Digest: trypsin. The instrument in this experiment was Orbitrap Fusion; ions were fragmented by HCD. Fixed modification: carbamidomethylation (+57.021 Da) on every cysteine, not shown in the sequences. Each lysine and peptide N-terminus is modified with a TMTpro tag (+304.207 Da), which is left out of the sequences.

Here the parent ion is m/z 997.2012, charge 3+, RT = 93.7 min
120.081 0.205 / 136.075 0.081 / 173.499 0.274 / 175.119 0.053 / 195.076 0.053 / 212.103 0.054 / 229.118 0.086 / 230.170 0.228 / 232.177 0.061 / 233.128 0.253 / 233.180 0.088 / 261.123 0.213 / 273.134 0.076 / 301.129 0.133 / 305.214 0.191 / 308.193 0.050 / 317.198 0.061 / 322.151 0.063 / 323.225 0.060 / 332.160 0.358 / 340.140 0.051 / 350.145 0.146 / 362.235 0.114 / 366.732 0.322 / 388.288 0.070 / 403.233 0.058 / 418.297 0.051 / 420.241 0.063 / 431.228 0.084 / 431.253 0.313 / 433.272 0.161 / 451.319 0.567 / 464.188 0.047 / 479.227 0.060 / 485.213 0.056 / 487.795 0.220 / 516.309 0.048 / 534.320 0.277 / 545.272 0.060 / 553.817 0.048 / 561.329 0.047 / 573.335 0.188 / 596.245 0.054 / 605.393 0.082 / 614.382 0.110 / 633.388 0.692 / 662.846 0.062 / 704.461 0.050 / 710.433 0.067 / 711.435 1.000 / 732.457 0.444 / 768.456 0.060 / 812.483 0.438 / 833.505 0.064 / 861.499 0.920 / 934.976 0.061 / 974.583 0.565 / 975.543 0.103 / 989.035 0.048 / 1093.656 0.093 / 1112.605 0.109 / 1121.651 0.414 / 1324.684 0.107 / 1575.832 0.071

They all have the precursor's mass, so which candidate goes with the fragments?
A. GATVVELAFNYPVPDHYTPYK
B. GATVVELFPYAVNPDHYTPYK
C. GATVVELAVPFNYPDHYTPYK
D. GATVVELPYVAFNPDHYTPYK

Answer: B, GATVVELFPYAVNPDHYTPYK. Matched b and y ion counts: 15 for A, 17 for B, 15 for C and 15 for D.

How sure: 99%
Labelled peaks:
| m/z | ion |
|---|---|
| 120.081 | imm. F |
| 136.075 | imm. Y |
| 212.103 | internal NP |
| 229.118 | internal VE |
| 233.128 | internal PY-CO |
| 261.123 | internal PY |
| 273.134 | internal HY-CO |
| 301.129 | internal HY |
| 305.214 | tag ion |
| 332.160 | internal PYA |
| 350.145 | internal PDH |
| 362.235 | b1 |
| 431.228 | internal PYAV |
| 433.272 | b2 |
| 451.319 | y1 |
| 464.188 | internal NPDH |
| 479.227 | internal FPYA |
| 516.309 | b3-H2O |
| 534.320 | b3 |
| 545.272 | internal PYAVN |
| 605.393 | a4 |
| 614.382 | y2 |
| 633.388 | b4 |
| 662.846 | y8++ |
| 704.461 | a5 |
| 711.435 | y3 |
| 732.457 | b5 |
| 812.483 | y4 |
| 833.505 | a6 |
| 861.499 | b6 |
| 934.976 | y13++ |
| 974.583 | b7 |
| 975.543 | y5 |
| 1093.656 | a8 |
| 1112.605 | y6 |
| 1121.651 | b8 |
| 1324.684 | y8 |